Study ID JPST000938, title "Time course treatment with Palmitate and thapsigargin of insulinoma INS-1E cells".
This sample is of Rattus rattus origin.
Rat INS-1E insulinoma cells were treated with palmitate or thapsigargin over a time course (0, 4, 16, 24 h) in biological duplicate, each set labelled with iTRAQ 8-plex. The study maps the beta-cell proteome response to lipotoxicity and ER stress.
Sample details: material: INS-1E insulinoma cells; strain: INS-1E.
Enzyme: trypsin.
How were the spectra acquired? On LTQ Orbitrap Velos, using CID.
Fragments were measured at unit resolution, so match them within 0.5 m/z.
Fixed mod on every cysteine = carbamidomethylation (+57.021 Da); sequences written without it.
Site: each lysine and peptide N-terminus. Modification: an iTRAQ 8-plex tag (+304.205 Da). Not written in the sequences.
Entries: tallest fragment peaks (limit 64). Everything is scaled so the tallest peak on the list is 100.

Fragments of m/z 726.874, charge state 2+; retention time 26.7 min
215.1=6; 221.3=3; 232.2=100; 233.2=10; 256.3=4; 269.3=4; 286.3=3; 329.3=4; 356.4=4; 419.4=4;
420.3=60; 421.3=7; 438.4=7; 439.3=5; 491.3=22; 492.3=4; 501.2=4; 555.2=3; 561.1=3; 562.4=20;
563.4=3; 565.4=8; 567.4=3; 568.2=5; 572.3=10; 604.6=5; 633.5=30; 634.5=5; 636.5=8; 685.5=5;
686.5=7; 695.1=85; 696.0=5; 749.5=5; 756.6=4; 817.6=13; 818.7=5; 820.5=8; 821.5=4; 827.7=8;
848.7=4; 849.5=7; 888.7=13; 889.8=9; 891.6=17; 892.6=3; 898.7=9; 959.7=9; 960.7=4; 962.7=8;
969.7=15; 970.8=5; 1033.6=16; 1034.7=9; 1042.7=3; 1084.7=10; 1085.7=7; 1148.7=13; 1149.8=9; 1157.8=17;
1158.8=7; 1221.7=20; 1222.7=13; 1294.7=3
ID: DAAAALAAM(+15.99)N(+0.98)GR 0.99
PTMs: oxidation on M9 and deamidation on N10
Molecular formula: C52[13C]7H101N18[15N]O21S
Monoisotopic mass: 1451.7345 Da
Bond coverage: 9 of 11
Protein match: Nucleolysin TIAR (Tial1, A0A9K3Y710)
Neutral mass: 1451.733 Da
Order not shown by the fragments: M9-N10, G11-R12
Matched peaks:
- y(2), 232.2
- b(1), 420.3
- b(4), 633.5
- b(2), 491.3
- b(3), 562.4
- b(10), 1221.7
- y(9), 891.6
- y(11), 1033.6
- b(10) M+1, 1222.7
- b(6), 817.6
- b(7), 888.7
- b(8), 959.7
- y(11) M+1, 1034.7
- y(8), 820.5
- y(5), 565.4
- y(6), 636.5
- y(10), 962.7
- b(1) M+1, 421.3
- b(5)-H2O, 686.5
- y(7), 749.5
- b(6) M+1, 818.7
- b(4) M+1, 634.5
- b(2) M+1, 492.3
- b(8) M+1, 960.7
- y(3)-H2O, 329.3
- y(8) M+1, 821.5
- b(3) M+1, 563.4
- y(9) M+1, 892.6